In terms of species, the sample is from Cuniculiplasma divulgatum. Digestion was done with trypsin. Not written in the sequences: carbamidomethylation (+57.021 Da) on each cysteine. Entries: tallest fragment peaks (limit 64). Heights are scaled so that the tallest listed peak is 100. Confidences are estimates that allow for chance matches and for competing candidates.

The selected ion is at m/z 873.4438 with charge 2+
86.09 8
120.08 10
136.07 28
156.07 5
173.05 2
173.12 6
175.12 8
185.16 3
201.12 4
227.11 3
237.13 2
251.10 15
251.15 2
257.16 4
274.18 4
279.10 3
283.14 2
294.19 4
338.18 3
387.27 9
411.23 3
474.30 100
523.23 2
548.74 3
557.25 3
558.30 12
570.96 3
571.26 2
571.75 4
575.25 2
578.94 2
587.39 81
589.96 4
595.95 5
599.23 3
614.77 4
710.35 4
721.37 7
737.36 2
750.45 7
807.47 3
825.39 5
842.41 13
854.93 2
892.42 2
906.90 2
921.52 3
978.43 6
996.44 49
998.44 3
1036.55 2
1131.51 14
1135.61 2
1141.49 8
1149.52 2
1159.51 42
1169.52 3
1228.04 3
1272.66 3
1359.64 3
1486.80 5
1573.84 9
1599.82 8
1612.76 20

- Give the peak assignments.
  173.05  b2+
175.12  y1+
257.16  y2-NH3+
274.18  y2+
387.27  y3+
474.30  y4+
571.75  b11-NH3++
587.39  y5+
710.35  b7+
750.45  y6+
807.47  y7+
825.39  b8+
921.52  y8+
978.43  b10-H2O+
996.44  b10+
1036.55  y9+
1131.51  a11+
1135.61  y10+
1141.49  b11-H2O+
1159.51  b11+
1272.66  y11+
1486.80  y13+
1573.84  y14+

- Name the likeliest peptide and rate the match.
  DGSTLHVDNGYISLVR
ID confidence: very high, 99%
Other contenders: none in contention

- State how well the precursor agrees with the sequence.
  m/z (calc) = 873.4445; error = -0.8 ppm.

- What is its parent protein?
  Single-stranded DNA-binding protein (CPM_0454, A0A1N5T734), residues 68 to 83.

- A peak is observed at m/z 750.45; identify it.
  The ion at m/z 750.45 is y6+, corresponding to the last 6 residues (YISLVR), charge 1+.